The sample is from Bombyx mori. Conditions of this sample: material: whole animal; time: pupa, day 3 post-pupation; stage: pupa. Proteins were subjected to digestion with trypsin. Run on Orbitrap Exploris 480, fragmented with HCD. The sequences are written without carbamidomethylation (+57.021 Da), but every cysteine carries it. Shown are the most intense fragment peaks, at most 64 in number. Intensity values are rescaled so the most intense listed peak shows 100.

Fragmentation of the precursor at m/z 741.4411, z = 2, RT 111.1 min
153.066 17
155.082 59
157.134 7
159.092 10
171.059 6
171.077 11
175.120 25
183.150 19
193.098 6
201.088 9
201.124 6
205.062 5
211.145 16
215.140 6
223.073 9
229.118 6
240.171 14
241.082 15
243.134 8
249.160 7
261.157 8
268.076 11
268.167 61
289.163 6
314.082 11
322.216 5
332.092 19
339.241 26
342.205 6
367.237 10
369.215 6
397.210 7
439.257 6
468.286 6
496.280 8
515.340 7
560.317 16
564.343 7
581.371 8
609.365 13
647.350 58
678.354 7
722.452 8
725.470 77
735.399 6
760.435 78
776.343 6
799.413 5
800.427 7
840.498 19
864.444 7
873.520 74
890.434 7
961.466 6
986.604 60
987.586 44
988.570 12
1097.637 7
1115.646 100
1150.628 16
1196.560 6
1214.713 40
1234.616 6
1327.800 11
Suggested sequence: GPLVELLISSNIAR
Match probability: 99%
Could also be: none in contention
PTMs: none
Mass error: +4.3 ppm
Matched intensity: 64%
Backbone bonds with an ion: 9 of 13
Observed mass: 1480.868 Da
Fragment matches: b2 155.082, y1 175.120, internal-PL-28 183.150, internal-IS 201.124, internal-PL 211.145, internal-EL-28 215.140, internal-VE 229.118, a3 240.171, internal-EL 243.134, b3 268.167, a4 339.241, internal-LVE 342.205, b4 367.237, internal-PLVE 439.257, a5 468.286, b5 496.280, y5 560.317, a6 581.371, b6 609.365, y6 647.350, b7 722.452, y7 760.435, y8 873.520, y9 986.604, y10-18 1097.637, y10 1115.646, y11 1214.713, y12 1327.800